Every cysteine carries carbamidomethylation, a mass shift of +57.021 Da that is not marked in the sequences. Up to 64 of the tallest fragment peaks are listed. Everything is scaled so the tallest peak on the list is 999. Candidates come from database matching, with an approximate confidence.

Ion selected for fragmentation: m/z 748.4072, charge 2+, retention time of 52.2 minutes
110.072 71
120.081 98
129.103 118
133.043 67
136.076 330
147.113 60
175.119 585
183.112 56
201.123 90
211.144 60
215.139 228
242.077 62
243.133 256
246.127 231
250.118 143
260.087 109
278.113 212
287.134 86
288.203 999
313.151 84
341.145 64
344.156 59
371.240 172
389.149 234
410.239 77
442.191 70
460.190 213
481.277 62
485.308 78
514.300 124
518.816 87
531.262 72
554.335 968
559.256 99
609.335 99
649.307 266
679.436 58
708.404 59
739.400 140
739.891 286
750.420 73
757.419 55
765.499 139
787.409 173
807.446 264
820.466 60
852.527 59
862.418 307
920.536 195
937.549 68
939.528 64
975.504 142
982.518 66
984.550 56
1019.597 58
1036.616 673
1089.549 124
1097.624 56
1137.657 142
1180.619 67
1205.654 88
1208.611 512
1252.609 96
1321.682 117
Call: CLDAVLGPRPELR, almost certain, 99%
Chemical formula: C64H110N20O19S | Monoisotopic mass: 1494.7977 Da | Precursor mass error: +1.4 ppm | Cleavages seen: 6 of 12 | Source protein: Beta-ketoacyl-acyl carrier protein synthase (MXAN_7353, Q1CVW2) | Position in protein: 274-286
Annotated peaks:
110.072 71 unassigned
120.081 98 unassigned
129.103 118 unassigned
133.043 67 a1
136.076 330 unassigned
147.113 60 unassigned
175.119 585 y1
183.112 56 unassigned
201.123 90 unassigned
211.144 60 unassigned
215.139 228 unassigned
242.077 62 unassigned
243.133 256 unassigned
246.127 231 a2
250.118 143 unassigned
260.087 109 unassigned
278.113 212 unassigned
287.134 86 unassigned
288.203 999 y2
313.151 84 unassigned
341.145 64 unassigned
344.156 59 unassigned
371.240 172 unassigned
389.149 234 b3
410.239 77 unassigned
442.191 70 unassigned
460.190 213 b4
481.277 62 unassigned
485.308 78 unassigned
514.300 124 y4
518.816 87 y9++
531.262 72 a5
554.335 968 y10++
559.256 99 b5
609.335 99 unassigned
649.307 266 unassigned
679.436 58 unassigned
708.404 59 unassigned
739.400 140 parent-H2O++
739.891 286 parent-NH3++
750.420 73 y6-NH3
757.419 55 unassigned
765.499 139 unassigned
787.409 173 unassigned
807.446 264 y7-NH3
820.466 60 unassigned
852.527 59 unassigned
862.418 307 unassigned
920.536 195 y8-NH3
937.549 68 y8
939.528 64 unassigned
975.504 142 unassigned
982.518 66 b9
984.550 56 unassigned
1019.597 58 y9-NH3
1036.616 673 y9
1089.549 124 unassigned
1097.624 56 unassigned
1137.657 142 unassigned
1180.619 67 a11
1205.654 88 y11-NH3
1208.611 512 b11
1252.609 96 unassigned
1321.682 117 b12
Another precursor seems to contribute: LEYNLNVSQQMR/2 at m/z 747.87, with b2 = 243.13, y5 = 649.31, y7 = 862.42, y8 = 975.50, y9 = 1089.55, y10 = 1252.61

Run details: This one is from Myxococcus xanthus DK 1622. Experimental condition: strain: DK1622 derivative. Protease used: trypsin. Instrument used: Q Exactive.